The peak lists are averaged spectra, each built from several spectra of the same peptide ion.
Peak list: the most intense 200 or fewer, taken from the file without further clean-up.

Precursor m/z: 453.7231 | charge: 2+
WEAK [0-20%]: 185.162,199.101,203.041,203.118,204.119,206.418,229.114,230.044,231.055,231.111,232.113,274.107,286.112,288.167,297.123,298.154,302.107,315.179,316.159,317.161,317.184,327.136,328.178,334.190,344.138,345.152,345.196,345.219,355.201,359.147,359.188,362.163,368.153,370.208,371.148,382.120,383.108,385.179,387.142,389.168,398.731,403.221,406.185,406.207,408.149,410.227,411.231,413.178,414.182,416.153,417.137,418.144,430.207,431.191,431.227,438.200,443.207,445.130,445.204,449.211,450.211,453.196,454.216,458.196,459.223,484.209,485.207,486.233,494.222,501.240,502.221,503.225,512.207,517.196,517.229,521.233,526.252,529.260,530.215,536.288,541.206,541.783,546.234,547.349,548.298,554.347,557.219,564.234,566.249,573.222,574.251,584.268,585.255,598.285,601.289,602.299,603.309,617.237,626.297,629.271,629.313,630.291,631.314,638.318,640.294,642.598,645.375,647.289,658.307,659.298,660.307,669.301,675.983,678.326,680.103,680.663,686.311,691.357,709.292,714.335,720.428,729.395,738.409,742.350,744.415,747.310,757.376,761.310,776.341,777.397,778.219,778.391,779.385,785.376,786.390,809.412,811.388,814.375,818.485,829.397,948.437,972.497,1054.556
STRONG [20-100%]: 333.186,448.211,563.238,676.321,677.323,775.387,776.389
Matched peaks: 203.12: a2, 204.12: a2 M+1, 229.11: internal LD, 231.06: internal DD, 231.11: b2, 232.11: b2 M+1, 302.11: internal DW, 315.18: y2-18, 316.16: y2-17, 328.18: internal VLD, 333.19: y2, 334.19: y2 M+1, 344.14: internal LDD, 417.14: internal DDW, 430.21: y3-18, 431.19: y3-17, 431.23: a4, 443.21: internal VLDD, 445.20: p-17(2+), 448.21: y3, 449.21: y3 M+1, 450.21: y3 M+2, 459.22: b4, 530.22: internal LDDW, 563.24: y4, 564.23: y4 M+1, 574.25: b5, 658.31: y5-18, 659.30: y5-17, 660.31: y5-17 M+1, 676.32: y5, 677.32: y5 M+1, 678.33: y5 M+2, 757.38: y6-18, 775.39: y6, 776.39: y6 M+1, 777.40: y6 M+2
Proposed sequence: MVLDDWK
Match confidence: very strong
Other candidates: none in contention
Residues whose order the peaks leave open: W6-K7

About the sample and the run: The sample under study is from Zea mays. Fragmented using CID.